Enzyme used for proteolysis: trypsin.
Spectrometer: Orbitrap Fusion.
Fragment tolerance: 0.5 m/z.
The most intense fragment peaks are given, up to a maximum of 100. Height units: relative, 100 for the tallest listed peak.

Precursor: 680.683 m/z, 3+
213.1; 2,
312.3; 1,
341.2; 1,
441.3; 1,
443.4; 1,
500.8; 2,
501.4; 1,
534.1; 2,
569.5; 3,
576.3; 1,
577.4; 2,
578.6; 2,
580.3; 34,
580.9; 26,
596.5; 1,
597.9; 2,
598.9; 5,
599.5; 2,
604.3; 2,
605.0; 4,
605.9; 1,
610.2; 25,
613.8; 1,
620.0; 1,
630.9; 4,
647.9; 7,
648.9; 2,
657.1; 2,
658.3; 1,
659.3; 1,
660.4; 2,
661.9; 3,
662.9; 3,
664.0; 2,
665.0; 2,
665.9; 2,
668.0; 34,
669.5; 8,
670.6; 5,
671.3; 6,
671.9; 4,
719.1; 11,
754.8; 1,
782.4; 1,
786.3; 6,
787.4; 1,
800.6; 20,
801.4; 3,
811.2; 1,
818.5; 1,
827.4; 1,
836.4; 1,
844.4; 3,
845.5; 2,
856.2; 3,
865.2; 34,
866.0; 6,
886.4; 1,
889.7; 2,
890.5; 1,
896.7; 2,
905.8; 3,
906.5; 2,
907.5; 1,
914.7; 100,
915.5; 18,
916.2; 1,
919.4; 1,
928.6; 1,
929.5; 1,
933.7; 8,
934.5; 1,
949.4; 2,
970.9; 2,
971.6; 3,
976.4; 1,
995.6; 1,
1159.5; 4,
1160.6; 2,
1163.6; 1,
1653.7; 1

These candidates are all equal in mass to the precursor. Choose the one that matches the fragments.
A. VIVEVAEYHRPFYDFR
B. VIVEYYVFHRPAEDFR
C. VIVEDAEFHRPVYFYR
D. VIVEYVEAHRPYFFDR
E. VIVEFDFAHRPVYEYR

Answer: D, VIVEYVEAHRPYFFDR. b and y ions matched to peaks: 12 for A, 12 for B, 13 for C, 16 for D and 10 for E.

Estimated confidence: confident, 99%
Assignments: 844.4 is y6, 569.5 is y8(2+), 605.0 is y9(2+), 669.5 is y10(2+), 719.1 is y11(2+), 800.6 is y12(2+), 534.1 is y12(3+), 865.2 is y13(2+), 914.7 is y14(2+), 610.2 is y14(3+), 213.1 is b2, 604.3 is b5, 598.9 is b10(2+), 933.7 is b15(2+), 660.4 is y10-18(2+)